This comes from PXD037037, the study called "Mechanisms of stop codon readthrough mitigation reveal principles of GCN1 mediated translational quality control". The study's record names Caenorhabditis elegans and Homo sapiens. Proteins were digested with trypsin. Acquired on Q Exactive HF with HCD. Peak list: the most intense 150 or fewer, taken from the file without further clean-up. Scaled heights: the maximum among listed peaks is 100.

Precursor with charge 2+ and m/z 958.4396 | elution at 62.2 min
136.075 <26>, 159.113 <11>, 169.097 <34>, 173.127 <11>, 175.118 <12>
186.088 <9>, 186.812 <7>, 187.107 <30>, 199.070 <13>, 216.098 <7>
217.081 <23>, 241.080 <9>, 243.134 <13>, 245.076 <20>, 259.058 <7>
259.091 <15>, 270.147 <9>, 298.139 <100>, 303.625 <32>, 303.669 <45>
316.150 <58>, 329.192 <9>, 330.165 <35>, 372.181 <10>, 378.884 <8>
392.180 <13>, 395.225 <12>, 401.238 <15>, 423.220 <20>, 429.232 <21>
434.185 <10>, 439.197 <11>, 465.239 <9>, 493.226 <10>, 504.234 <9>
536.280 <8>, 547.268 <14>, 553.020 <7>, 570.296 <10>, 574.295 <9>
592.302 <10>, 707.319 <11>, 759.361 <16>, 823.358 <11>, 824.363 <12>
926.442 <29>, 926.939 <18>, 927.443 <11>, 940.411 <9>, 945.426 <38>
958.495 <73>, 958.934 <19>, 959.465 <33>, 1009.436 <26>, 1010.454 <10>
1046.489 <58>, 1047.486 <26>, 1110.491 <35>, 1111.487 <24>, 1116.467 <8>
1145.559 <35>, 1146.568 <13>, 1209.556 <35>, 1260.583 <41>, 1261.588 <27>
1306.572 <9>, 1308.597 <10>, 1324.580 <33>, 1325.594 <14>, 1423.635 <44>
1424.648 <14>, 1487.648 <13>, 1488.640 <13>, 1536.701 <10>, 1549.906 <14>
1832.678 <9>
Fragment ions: b3-H2O at 298.139; y8-CH4SO at 1046.489; b3 at 316.150; y10-CH4SO at 1260.583; y9 at 1209.556; y9-CH4SO at 1145.559; y8 at 1110.491; int(SEL) at 330.165; b2-H2O at 169.097; y10 at 1324.580; b2 at 187.107; parent-CH4SO^2 at 926.442; y10-CH4SO M+1 at 1261.588; y7 at 1009.436; y8-CH4SO M+1 at 1047.486; immonium Y at 136.075; y8 M+1 at 1111.487; b4 at 429.232; parent-CH4SO^2 M+1 at 926.939; y6-CH4SO at 759.361; a4 at 401.238; y10 M+1 at 1325.594; y4-H2O at 547.268; y9-CH4SO M+1 at 1146.568; y11 at 1487.648; y11 M+1 at 1488.640; int(LYD) at 392.180; b6 at 707.319; parent-CH4SO^2 M+2 at 927.443; a2 at 159.113; y6 at 823.358; b5 at 592.302; int(SELY) at 493.226; y10-H2O at 1306.572; b5-H2O at 574.295
Likeliest peptide: VSELYDVTWEEM[Oxidation]RDK (near certain)
Formula: C83H126N20O30S; Calculated monoisotopic mass: 1914.8669 Da; Backbone bonds with an ion: 8 of 14; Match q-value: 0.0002; Protein: ER membrane protein complex subunit 2 (EMC2, Q15006); Residues: 4-18; Measured neutral mass: 1914.865 Da; Residues whose order the peaks leave open: V1-S2, E10-K15